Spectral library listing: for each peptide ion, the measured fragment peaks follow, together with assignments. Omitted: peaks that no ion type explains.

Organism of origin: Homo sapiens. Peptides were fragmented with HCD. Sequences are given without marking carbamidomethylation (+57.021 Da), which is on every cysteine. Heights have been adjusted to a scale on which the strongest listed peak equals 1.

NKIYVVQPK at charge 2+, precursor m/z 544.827
101.071=0.07 imm Q
129.102=1.00 y1-H2O
130.087=0.05 y1-NH3
136.076=0.11 imm Y
147.113=0.10 y1
226.118=0.32 b2-NH3
243.145=0.29 b2
244.165=0.38 y2
338.218=0.07 b3-H2O
339.201=0.07 b3-NH3
354.213=0.05 y3-H2O
355.198=0.12 y3-NH3
356.230=0.28 b3
372.226=0.06 y3
376.223=0.09 int(IYV)
471.294=0.10 y4
475.292=0.05 int(IYVV)
487.806=0.08 y8^2+
490.266=0.05 int(YVVQ)
519.297=0.05 b4
536.311=0.13 p-NH3^2+
570.362=0.13 y5
733.425=0.78 y6
846.509=0.53 y7
Certainty: 0.99

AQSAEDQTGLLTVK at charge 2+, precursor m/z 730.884
129.102=0.04 y1-H2O
130.086=0.05 y1-NH3
131.081=0.03 int(SA-CO)
147.112=0.20 y1
159.076=0.09 int(SA)
172.108=0.05 a2
183.076=0.48 b2-NH3
200.103=0.85 b2
201.087=0.03 int(AE)
246.179=0.16 y2
269.125=0.15 b3-H2O
270.108=0.13 b3-NH3
287.135=0.20 b3
288.116=0.03 int(SAE)
340.161=0.13 b4-H2O
341.147=0.03 b4-NH3
347.228=0.28 y3
460.311=0.17 y4
469.203=0.03 b5-H2O
487.213=0.03 b5
573.395=0.03 y5
630.420=0.28 y6
842.499=0.14 y8-NH3
859.523=0.12 y8
974.552=0.47 y9
1086.573=0.03 y10-NH3
1103.597=0.32 y10
1174.628=0.28 y11
1261.661=1.00 y12
Certainty: 0.99

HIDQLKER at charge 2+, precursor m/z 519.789
101.072=0.02 imm Q
102.056=0.04 imm E
110.072=0.86 imm H
112.087=0.09 imm R-NH3
175.119=0.24 y1
223.155=0.65 a2
244.094=0.02 int(DQ)
251.150=0.36 b2
304.164=0.04 y2
348.167=0.02 b3-H2O
366.179=0.05 b3
432.256=0.05 y3
451.260=0.08 y7^2+
510.777=0.06 p-H2O^2+
511.275=0.08 p-NH3^2+
545.338=0.04 y4
607.328=0.02 b5
673.402=0.22 y5
771.408=0.07 y6-NH3
788.426=1.00 y6
846.433=0.02 b7-H2O
901.512=0.44 y7
Certainty: 0.99